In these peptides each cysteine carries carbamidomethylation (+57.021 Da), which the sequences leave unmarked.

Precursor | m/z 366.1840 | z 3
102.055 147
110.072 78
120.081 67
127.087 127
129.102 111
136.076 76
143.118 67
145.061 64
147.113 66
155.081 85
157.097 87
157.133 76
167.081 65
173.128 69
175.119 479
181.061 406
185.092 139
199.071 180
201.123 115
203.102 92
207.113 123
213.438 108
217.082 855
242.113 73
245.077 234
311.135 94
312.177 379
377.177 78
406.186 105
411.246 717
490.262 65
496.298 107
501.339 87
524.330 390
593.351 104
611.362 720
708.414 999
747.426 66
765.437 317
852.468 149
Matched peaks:
imm(E): 102.055
imm(H): 110.072
internal-GP-CO: 127.087
internal-SG: 145.061
internal-GP: 155.081
internal-PS-CO: 157.097
internal-PS-H2O: 167.081
internal-SI-CO: 173.128
y1: 175.119
internal-PS: 185.092
internal-SI: 201.123
a2: 217.082
internal-SGP: 242.113
b2: 245.077
y2: 312.177
y3: 411.246
y4: 524.330
y5-H2O: 593.351
y5: 611.362
y6: 708.414
y7-H2O: 747.426
y7: 765.437
y8: 852.468
Likeliest peptide: DESGPSIVHR - 0.99
Molecular formula: C45H73N15O17 | Theoretical neutral mass: 1095.5309 Da | Precursor mass error: -0.7 ppm | Bonds covered: 8 of 9 | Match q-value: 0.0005 | Neutral mass: 1095.530 Da

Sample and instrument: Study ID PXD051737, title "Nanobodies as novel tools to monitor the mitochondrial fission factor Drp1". The origin of the sample is Homo sapiens. The sample: strain: U2OS; material: cell lysate pull-down (bound fraction); extract: nanotrap immunoprecipitation. Protease for the digest: trypsin. The instrument was Q Exactive HF. The software merged each recognised isotope cluster into one peak at charge 1.